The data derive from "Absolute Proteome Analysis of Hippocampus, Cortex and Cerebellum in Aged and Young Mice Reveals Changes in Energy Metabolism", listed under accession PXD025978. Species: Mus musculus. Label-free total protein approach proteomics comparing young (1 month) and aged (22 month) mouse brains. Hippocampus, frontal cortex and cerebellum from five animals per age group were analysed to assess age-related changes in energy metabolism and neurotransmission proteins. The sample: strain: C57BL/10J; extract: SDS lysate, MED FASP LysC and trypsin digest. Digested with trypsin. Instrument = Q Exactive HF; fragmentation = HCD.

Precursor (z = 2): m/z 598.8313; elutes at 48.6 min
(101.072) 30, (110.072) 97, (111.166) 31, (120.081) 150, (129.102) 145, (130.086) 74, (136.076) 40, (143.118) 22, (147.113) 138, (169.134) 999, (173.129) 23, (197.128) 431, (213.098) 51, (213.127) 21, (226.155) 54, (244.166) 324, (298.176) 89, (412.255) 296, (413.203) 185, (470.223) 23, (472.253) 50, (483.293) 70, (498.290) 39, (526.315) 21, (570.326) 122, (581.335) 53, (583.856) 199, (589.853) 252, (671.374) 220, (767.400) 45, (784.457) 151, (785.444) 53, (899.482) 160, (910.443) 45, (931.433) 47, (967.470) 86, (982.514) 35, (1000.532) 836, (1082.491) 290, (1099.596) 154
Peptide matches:
#1 PVTDLTSAPAPK, confident, 99%
PTMs: none
Elemental formula: C53H89N13O18
Calculated mass: 1195.6449 Da
Mass error: +2.7 ppm
Intensity explained: 74%
Backbone bonds with an ion: 10 of 11
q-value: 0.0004
Precursor neutral mass: 1195.648 Da
Matched peaks: 129.102 [y1-H2O+] | 130.086 [y1-NH3+] | 147.113 [y1+] | 169.134 [a2+] | 197.128 [b2+] | 226.155 [y2-H2O+] | 244.166 [y2+] | 298.176 [b3+] | 412.255 [y4+] | 413.203 [b4+] | 483.293 [y5+] | 570.326 [y6+] | 671.374 [y7+] | 767.400 [b8-H2O+] | 784.457 [y8+] | 899.482 [y9+] | 982.514 [y10-H2O+] | 1000.532 [y10+] | 1099.596 [y11+]